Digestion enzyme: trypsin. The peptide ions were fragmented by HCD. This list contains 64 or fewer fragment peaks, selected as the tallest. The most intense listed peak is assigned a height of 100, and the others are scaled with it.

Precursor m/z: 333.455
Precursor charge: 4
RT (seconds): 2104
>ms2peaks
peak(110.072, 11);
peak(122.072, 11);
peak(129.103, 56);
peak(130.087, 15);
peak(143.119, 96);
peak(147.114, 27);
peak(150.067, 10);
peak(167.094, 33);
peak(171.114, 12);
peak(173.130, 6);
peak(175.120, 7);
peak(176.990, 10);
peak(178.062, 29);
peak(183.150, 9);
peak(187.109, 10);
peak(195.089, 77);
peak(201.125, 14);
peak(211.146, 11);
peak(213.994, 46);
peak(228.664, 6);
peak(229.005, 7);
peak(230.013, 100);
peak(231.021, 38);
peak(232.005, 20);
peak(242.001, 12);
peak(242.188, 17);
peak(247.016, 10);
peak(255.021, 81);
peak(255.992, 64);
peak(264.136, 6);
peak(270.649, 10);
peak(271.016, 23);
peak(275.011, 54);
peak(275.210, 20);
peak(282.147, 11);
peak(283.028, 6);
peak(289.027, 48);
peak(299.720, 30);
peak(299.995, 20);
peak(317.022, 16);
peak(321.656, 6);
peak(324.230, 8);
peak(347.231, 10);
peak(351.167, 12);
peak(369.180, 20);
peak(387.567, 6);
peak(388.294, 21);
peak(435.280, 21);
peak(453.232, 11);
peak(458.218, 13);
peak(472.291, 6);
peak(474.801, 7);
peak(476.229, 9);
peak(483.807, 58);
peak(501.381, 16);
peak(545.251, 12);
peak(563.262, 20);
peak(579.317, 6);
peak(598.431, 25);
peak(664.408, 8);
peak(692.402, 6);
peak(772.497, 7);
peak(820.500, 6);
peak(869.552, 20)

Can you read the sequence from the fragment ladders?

Precursor at m/z 333.455 and 4+, hence neutral mass 1329.791 Da.

Take water plus a proton (19.018) as the start and read the y series from the C-terminus:
y1 147.114: +128.096 = K
y2 275.210: +128.096 = K
y3 388.294: +113.084 = L/I
y4 501.381: +113.087 = L/I
y5 598.431: +97.050 = P
y7 772.497: +174.066 = maybe S + S
y8 869.552: +97.055 = P
From the final y ion to the full peptide (MH+): 461.25 = an unassigned stretch

So far the sequence reads <461.25>P<174.066>PLLKK, with masses in place of the unread parts. L is written for L/I.

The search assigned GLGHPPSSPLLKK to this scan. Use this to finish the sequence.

461.25 = GLGHP (calculated 461.239)
174.066 = SS (calculated 174.064)
Calculated mass 1329.777 Da; observed 1329.791 Da.

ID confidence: confident
Peak annotations:
  143.119 a2
  483.807 y9²⁺
  129.103 y1-H2O
  299.720 y5²⁺
  147.114 y1
  598.431 y5
  388.294 y3
  435.280 y8²⁺
  275.210 y2
  369.180 int. PPSS
  869.552 y8
  501.381 y4
  130.087 y1-NH3
  171.114 b2
  110.072 H immonium
  282.147 int. PPS
  324.230 int. PLL
  474.801 y9-H2O²⁺
  772.497 y7
  264.136 int. PPS-H2O
  387.567 y11³⁺
  579.317 int. PPSSPL